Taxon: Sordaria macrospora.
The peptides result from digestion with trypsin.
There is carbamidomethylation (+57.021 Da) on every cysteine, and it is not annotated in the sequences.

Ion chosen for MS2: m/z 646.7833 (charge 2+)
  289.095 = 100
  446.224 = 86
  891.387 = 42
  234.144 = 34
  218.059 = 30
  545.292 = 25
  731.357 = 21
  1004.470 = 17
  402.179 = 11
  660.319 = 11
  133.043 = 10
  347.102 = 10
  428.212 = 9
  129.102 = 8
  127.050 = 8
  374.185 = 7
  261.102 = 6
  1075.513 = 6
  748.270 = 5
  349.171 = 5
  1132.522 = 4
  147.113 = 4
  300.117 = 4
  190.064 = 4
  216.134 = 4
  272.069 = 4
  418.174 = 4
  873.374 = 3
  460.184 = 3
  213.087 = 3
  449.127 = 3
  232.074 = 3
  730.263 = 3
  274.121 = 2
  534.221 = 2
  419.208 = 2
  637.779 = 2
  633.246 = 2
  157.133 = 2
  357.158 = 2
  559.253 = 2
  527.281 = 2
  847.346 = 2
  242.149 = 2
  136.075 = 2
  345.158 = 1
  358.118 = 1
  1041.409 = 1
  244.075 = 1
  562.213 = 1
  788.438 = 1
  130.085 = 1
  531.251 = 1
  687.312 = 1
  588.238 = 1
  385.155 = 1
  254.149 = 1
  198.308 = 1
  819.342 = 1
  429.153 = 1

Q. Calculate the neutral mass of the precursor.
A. Taking the proton mass 1.00728 off the m/z and then multiplying by 2 gives 1291.552 Da.

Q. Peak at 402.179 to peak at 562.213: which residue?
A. Peak-to-peak difference 160.034; matches cysteine (C) with carbamidomethylation, residue mass 160.031.

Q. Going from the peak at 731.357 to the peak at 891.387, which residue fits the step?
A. gap=160.030; residue=cysteine (C) with carbamidomethylation; residue mass=160.031

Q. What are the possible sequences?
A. CGALCADVPDSK
Match confidence: confident, 99%
Other candidates: nothing close

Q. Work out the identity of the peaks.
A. 147.113: y1 | 234.144: y2 | 349.171: y3 | 446.224: y4 | 545.292: y5 | 660.319: y6 | 731.357: y7 | 891.387: y8 | 1004.470: y9 | 1075.513: y10 | 1132.522: y11 | 218.059: b2 | 289.095: b3 | 402.179: b4 | 562.213: b5 | 633.246: b6 | 748.270: b7 | 847.346: b8 | 129.102: y1-H2O | 130.085: y1-NH3 | 216.134: y2-H2O | 428.212: y4-H2O | 527.281: y5-H2O | 873.374: y8-H2O | 730.263: b7-H2O | 1041.409: b10-H2O | 133.043: a1 | 190.064: a2 | 261.102: a3 | 374.185: a4 | 819.342: a8 | 637.779: precursor-H2O²⁺ | 213.087: internal PD | 232.074: internal CA | 242.149: internal GAL | 274.121: internal LC | 300.117: internal PDS | 345.158: internal ALC | 347.102: internal CAD | 460.184: internal LCAD

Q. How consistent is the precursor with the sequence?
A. Error -1.3 ppm vs. calculated m/z 646.7841.

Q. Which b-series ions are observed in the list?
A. b2, b3, b4, b5, b6, b7 and b8.